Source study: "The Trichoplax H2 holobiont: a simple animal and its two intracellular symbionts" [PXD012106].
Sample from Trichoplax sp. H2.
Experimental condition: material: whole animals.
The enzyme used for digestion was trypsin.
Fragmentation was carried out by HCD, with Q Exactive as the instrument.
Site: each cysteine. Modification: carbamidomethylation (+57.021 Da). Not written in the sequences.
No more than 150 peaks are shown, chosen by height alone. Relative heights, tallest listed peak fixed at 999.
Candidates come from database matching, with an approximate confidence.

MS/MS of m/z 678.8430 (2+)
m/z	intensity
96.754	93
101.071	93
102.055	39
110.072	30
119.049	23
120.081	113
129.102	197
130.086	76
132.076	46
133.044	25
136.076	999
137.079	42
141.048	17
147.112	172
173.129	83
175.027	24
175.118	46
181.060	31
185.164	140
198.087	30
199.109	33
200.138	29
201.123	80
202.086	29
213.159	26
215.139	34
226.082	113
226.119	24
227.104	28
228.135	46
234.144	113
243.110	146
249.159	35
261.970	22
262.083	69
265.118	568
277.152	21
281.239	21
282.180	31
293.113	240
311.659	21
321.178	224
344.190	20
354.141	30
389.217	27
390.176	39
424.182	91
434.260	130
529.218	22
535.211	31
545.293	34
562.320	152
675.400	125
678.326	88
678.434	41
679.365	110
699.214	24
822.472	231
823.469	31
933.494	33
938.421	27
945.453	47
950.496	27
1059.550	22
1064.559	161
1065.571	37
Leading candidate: YENQFLQISSK
Certainty: near certain
Alternative assignments: none close
Mods: none | Formula: C61H93N15O20 | Precursor mass error: -0.5 ppm | Backbone bonds with an ion: 8 of 10 | Protein: alpha-glucosidase (TRIADDRAFT_10696, B3RWC1) | Location: 112-122 | Precursor neutral mass: 1355.671 Da
Peak identities: 147.112 y1, 234.144 y2, 321.178 y3, 434.260 y4, 562.320 y5, 675.400 y6, 822.472 y7, 1064.559 y9, 293.113 b2, 535.211 b4, 129.102 y1-H2O, 130.086 y1-NH3, 545.293 y5-NH3, 933.494 y8-NH3, 265.118 a2, 173.129 int. IS-CO, 201.123 int. IS, 243.110 int. NQ, 389.217 int. QFL, 390.176 int. NQF, 101.071 Q immonium, 102.055 E immonium, 120.081 F immonium, 136.076 Y immonium, 137.079 Y immonium M+1, 823.469 y7 M+1, 1065.571 y9 M+1